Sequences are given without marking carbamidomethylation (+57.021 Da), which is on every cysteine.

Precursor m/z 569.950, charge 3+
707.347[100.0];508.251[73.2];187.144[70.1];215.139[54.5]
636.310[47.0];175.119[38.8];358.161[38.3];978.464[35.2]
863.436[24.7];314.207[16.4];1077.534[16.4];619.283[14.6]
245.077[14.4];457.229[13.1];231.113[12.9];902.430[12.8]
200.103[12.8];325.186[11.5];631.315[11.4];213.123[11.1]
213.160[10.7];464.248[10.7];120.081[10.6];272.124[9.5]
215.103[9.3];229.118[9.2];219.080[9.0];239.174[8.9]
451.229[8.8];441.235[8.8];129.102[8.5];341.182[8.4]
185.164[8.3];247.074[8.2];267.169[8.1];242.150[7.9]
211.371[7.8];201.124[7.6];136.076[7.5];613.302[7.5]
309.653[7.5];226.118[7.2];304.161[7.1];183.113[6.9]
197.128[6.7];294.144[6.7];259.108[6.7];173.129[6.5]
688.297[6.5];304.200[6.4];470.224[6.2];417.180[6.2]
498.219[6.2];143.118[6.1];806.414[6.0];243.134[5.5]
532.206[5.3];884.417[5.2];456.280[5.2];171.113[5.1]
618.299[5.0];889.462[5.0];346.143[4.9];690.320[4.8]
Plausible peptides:
- TLVAN(deam)MVDGVAQGFER | 95%
Chemical formula: C73H118N20O25S | Calculated monoisotopic mass: 1706.8298 Da | Share of listed intensity explained: 72% | Cleavages seen: 12 of 15 | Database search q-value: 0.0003 | Organism: Synechocystis sp. | Neutral mass: 1706.828 Da
Fragment matches: 120.081 F immonium | 143.118 int. VA-CO | 171.113 int. VA | 175.119 y(1) | 185.164 int. LV-CO | 187.144 a(2) | 197.128 b(2)-H2O | 200.103 int. AQ | 213.160 int. LV | 215.103 int. VD | 215.139 b(2) | 219.080 int. N(deam)M-CO | 226.118 y(3) 2+ | 247.074 int. N(deam)M | 272.124 int. VDG | 304.161 y(2) | 309.653 y(5)-H2O 2+ | 314.207 b(3) | 346.143 int. N(deam)MV | 417.180 int. VAN(deam)M | 451.229 y(3) | 508.251 y(4) | 613.302 b(6)-H2O | 618.299 y(5)-H2O | 619.283 y(5)-NH3 | 631.315 b(6) | 636.310 y(5) | 690.320 y(6)-NH3 | 707.347 y(6) | 806.414 y(7) | 863.436 y(8) | 884.417 b(9)-H2O | 902.430 b(9) | 978.464 y(9) | 1077.534 y(10)

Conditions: The sample under study is from Synechocystis sp. PCC 6803 substr. GT-I. Recorded for this sample: strain: PCC 6803 substrain GT-I; material: cells; medium: BG-11; setting: turbidostat photobioreactor, artificial day-night light regime, 7% CO2. Cleaved with trypsin. Run on Q Exactive HF, fragmented with HCD.